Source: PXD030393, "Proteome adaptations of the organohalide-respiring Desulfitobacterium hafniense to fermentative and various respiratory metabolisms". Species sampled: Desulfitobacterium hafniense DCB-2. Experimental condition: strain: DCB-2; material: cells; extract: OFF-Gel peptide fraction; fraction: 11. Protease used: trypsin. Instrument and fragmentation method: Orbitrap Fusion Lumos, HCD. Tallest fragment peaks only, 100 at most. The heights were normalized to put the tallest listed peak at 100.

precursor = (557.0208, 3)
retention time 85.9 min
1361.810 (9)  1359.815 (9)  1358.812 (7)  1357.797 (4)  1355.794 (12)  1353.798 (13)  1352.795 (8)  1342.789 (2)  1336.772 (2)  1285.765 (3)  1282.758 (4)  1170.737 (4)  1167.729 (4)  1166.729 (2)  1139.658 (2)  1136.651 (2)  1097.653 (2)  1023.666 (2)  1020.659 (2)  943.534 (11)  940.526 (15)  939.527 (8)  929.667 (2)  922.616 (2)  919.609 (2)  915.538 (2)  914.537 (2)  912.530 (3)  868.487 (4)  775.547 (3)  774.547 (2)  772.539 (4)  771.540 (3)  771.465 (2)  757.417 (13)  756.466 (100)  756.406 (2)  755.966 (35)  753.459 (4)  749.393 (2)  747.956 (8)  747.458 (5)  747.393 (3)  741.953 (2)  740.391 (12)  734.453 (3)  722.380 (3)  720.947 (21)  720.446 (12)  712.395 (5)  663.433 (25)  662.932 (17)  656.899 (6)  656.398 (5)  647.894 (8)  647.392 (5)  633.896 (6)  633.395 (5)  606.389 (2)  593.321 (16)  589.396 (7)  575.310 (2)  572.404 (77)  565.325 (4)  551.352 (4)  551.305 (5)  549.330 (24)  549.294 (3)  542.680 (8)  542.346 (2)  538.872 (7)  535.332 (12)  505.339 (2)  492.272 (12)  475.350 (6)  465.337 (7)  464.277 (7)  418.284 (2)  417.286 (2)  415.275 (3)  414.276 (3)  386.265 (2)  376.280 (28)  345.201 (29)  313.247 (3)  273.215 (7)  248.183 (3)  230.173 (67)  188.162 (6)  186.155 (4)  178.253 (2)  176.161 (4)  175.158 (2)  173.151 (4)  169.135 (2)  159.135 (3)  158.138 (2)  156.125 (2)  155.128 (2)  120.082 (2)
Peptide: (+229.16)-DFTFK(+229.16)PVK(+229.16)
ID confidence: confident, 99%
Mods: a TMT 6/10/11-plex tag on the N-terminus, a TMT 6/10/11-plex tag on K5 and a TMT 6/10/11-plex tag on K8; Calculated monoisotopic mass: 1668.0219 Da; Precursor error: +11.2 ppm; Matched intensity: 44%; Bond coverage: 7 of 7; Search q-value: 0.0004; Protein: Putative cell wall binding repeat 2-containing protein (Dhaf_4483, B8FWI6); Residues: 506-513; Taxon: Desulfitobacterium hafniense; Measured neutral mass: 1668.041 Da; Order not fixed by the main ion series: none
What each peak is: 120.082 = imm. F, 230.173 = whole tag, 345.201 = b1, 376.280 = y1, 464.277 = a2, 465.337 = y4^2+, 475.350 = y2, 492.272 = b2, 538.872 = y5^2+, 549.330 = b5^2+, 565.325 = a3, 572.404 = y3, 575.310 = b3-18, 589.396 = y6^2+, 593.321 = b3, 606.389 = internal-TFK(+229.16), 647.392 = b7^2+, 647.894 = b7^2+ isotope, 662.932 = y7^2+, 663.433 = y7^2+ isotope, 712.395 = a4, 722.380 = b4-18, 740.391 = b4, 753.459 = internal-FTFK(+229.16), 929.667 = y4, 1097.653 = b5